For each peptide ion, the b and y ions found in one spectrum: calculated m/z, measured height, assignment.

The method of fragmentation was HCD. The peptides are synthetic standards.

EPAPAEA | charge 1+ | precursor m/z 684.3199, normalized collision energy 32
219.098/11 <y2>
227.103/5 <b2>
290.135/7 <y3>
298.140/59 <b3>
387.187/100 <y4>
395.193/3 <b4>
458.225/14 <y5>
466.230/4 <b5>

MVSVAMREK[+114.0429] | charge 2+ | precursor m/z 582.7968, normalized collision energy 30
231.116/25 <b2>
261.156/4 <y1>
318.148/11 <b3>
374.692/2 <y5²⁺>
390.198/1 <y2>
417.217/1 <b4>
424.226/1 <y6²⁺>
467.742/4 <y7²⁺>
488.254/1 <b5>
517.277/3 <y8²⁺>
546.299/6 <y3>
677.340/19 <y4>
748.377/53 <y5>
775.395/3 <b7>
847.445/16 <y6>
904.438/2 <b8>
934.477/100 <y7>
1033.546/7 <y8>

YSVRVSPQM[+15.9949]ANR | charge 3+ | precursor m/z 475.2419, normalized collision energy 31
175.119/14 <y1>
251.103/14 <b2>
253.640/6 <b4²⁺>
254.121/3 <y4²⁺>
289.162/10 <y2>
303.174/2 <b5²⁺>
346.690/12 <b6²⁺>
360.199/47 <y3>
366.677/26 <y6²⁺>
395.216/8 <b7²⁺>
459.246/7 <b8²⁺>
506.272/17 <b4>
507.234/56 <y4>
532.763/3 <b9²⁺>
537.777/9 <y9²⁺>
587.311/50 <y10²⁺>
605.341/11 <b5>
630.828/100 <y11²⁺>
635.293/14 <y5>
692.373/72 <b6>
732.346/13 <y6>
819.378/3 <y7>
917.484/14 <b8>

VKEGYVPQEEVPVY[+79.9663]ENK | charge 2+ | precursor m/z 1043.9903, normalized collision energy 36
147.113/5 <y1>
228.171/8 <b2>
261.156/11 <y2>
357.213/8 <b3>
390.198/3 <y3>
577.298/27 <b5>
633.228/20 <y4>
676.366/15 <b6>
829.349/100 <y6>
928.418/13 <y7>
1159.563/5 <b10>
1186.503/2 <y9>
1258.631/3 <b11>
1411.614/21 <y11>

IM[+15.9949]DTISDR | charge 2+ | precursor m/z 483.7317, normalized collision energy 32
175.119/21 <y1>
261.127/14 <b2>
290.146/2 <y2>
376.154/4 <b3>
377.178/19 <y3>
427.190/6 <y7²⁺>
477.201/2 <b4>
490.262/16 <y4>
591.310/33 <y5>
706.337/100 <y6>
853.372/34 <y7>

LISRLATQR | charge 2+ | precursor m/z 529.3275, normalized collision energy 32
175.119/100 <y1>
227.175/36 <b2>
303.178/6 <y2>
314.207/2 <b3>
372.727/4 <y6²⁺>
404.225/12 <y3>
416.243/14 <y7²⁺>
470.309/19 <b4>
472.785/6 <y8²⁺>
475.262/22 <y4>
583.393/6 <b5>
588.346/43 <y5>
654.430/14 <b6>
755.477/16 <b7>
831.480/2 <y7>
883.536/36 <b8>